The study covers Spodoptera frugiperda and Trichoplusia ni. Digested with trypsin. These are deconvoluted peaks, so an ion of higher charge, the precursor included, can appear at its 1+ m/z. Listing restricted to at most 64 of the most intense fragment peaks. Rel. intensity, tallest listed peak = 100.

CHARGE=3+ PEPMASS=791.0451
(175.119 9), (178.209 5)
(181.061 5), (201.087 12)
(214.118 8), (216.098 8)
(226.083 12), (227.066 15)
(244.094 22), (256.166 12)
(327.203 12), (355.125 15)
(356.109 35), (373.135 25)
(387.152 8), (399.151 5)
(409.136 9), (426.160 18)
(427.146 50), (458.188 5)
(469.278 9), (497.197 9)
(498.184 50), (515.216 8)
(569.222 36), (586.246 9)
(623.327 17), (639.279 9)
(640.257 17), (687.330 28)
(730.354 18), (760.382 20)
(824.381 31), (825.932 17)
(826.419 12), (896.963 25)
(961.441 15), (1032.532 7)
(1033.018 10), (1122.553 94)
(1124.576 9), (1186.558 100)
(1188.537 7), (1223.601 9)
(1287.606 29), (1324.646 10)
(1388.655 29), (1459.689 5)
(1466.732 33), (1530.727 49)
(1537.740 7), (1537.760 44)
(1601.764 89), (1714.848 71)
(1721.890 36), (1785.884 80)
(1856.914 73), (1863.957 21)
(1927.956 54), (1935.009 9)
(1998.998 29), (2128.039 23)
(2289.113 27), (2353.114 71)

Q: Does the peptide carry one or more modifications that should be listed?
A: Yes - oxidation on M20.

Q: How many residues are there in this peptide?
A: The peptide has 22 residues.

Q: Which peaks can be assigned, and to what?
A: 175.119 is y1 +R | 687.330 is y5 | 824.381 is y6 +H | 961.441 is y7 +H | 1186.558 is y9 +PQ | 1287.606 is y10 +T | 1388.655 is y11 +T | 1459.689 is y12 +A | 730.354 is y12++ | 1530.727 is y13 +A | 1601.764 is y14 +A | 1714.848 is y15 +L | 1785.884 is y16 +A | 1856.914 is y17 +A | 1927.956 is y18 +A | 1998.998 is y19 +A | 2128.039 is y20 +E | 244.094 is b2 +QD | 373.135 is b3 +E | 515.216 is b5 +AA | 586.246 is b6 +A | 623.327 is y5-CH4SO | 760.382 is y6-CH4SO | 1122.553 is y9-CH4SO | 1223.601 is y10-CH4SO | 1324.646 is y11-CH4SO | 1466.732 is y13-CH4SO | 1537.760 is y14-CH4SO | 1721.890 is y16-CH4SO | 1863.957 is y18-CH4SO | 1935.009 is y19-CH4SO | 226.083 is b2-H2O | 227.066 is b2-NH3 | 355.125 is b3-H2O | 356.109 is b3-NH3 | 426.160 is b4-H2O | 427.146 is b4-NH3 | 497.197 is b5-H2O | 498.184 is b5-NH3 | 569.222 is b6-NH3 | 639.279 is b7-H2O | 640.257 is b7-NH3 | 216.098 is a2 | 201.087 is internal EA | 214.118 is internal AAA | 256.166 is internal AAL | 327.203 is internal AAAL | 387.152 is internal DEAA

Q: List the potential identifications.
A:
* QDEAAAALAAATTPQHHHVM(ox)ER (prob. 0.99)

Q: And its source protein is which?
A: Moesin/ezrin/radixin homolog 1 (LOC113501302, A0A7E5WBV4, Trichoplusia ni), residues 467 to 488.